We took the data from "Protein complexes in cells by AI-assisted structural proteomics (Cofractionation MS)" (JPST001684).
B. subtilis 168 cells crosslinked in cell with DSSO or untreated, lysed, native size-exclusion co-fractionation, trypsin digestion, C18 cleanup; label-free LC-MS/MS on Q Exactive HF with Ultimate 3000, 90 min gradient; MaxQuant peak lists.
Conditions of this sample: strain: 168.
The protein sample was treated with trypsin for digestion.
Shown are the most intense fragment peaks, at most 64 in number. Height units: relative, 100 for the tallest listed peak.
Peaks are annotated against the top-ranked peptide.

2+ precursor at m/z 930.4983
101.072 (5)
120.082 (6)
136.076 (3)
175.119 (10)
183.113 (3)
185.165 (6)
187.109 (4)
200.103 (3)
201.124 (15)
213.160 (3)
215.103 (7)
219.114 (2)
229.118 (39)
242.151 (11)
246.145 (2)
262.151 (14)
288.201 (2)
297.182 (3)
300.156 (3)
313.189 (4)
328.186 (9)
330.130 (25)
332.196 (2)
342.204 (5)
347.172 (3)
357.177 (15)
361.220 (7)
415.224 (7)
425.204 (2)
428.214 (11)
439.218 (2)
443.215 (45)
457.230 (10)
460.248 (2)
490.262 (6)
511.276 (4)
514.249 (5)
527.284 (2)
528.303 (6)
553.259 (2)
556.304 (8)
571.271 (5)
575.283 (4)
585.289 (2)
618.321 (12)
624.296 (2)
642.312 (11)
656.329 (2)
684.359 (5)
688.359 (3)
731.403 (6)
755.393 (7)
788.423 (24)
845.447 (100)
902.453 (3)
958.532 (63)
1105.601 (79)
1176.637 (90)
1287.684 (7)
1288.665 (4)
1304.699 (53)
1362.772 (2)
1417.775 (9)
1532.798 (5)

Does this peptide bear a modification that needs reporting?
The answer is no.

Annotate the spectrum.
y1 (175.119), y2 (262.151), y3 (361.220), y4 (490.262), y5 (618.321), y6 (731.403), y7 (788.423), y8 (845.447), y9 (958.532), y10 (1105.601), y11 (1176.637), y12 (1304.699), y13 (1417.775), y14 (1532.798), b2 (229.118), b3 (328.186), b4 (443.215), b5 (556.304), b6 (684.359), b7 (755.393), b4-H2O (425.204), a2 (201.124), a5 (528.303), internal VS (187.109), internal QA (200.103), internal DV (215.103), internal AF (219.114), internal LQ (242.151), internal LQA (313.189), internal DVD (330.130), internal AFL (332.196), internal QAF (347.172), internal DLQ (357.177), internal DLQA (428.214), Imm-Q (101.072), Imm-F (120.082)

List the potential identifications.
IDVDLQAFLGGLQEVSR [confident, 99%]

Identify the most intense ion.
At m/z 845.447: y8, corresponding to the last 8 residues (GGLQEVSR), charge 1+.

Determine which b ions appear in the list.
b2, b3, b4, b5, b6 and b7.

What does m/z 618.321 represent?
m/z 618.321 corresponds to y5, i.e. the last 5 residues (QEVSR), charge 1+.

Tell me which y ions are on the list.
y1, y2, y3, y4, y5, y6, y7, y8, y9, y10, y11, y12, y13 and y14.